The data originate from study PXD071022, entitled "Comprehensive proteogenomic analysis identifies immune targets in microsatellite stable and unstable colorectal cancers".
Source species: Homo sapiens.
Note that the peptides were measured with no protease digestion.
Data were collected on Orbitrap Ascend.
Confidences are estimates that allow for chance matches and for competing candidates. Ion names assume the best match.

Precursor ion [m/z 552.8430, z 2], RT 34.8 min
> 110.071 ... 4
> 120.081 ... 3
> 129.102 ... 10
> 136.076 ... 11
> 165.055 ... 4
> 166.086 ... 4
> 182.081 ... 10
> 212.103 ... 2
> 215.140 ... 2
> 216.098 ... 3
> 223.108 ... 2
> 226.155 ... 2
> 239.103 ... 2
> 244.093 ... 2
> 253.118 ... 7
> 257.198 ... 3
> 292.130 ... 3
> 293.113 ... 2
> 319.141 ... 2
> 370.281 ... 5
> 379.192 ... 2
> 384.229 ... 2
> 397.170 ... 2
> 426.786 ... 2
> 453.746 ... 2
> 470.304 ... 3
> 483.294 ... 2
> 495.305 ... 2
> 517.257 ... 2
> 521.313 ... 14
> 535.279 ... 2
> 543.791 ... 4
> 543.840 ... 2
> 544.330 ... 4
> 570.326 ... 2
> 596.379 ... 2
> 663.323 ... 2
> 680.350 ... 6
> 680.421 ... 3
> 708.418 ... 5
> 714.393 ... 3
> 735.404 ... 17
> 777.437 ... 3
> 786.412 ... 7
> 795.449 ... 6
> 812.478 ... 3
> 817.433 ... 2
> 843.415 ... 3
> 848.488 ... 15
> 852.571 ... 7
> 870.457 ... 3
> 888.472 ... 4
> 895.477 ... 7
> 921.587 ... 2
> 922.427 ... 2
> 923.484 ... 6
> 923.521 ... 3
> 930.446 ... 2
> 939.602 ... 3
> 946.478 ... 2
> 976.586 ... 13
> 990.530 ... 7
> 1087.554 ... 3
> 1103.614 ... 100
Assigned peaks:
ion	m/z
y1	166.086
y2	253.118
y7	735.404
y8	848.488
y9	976.586
b2	257.198
b3	370.281
b8	852.571
b8++	426.786
b9	939.602
b9++	470.304
b9-H2O	921.587
prec-H2O++	543.840
prec-NH3++	544.330
internal PKGTV	483.294
internal PKGTVS	570.326
F immonium	120.081
Assignment: KKLPKGTVSF
How sure: confident, 99%
Lower-ranked matches: none in contention
Elemental formula: C52H89N13O13; Precursor error: +1.1 ppm; Bond coverage: 5 of 9; Organism: Homo sapiens; Order not fixed by the main ion series: P4-V8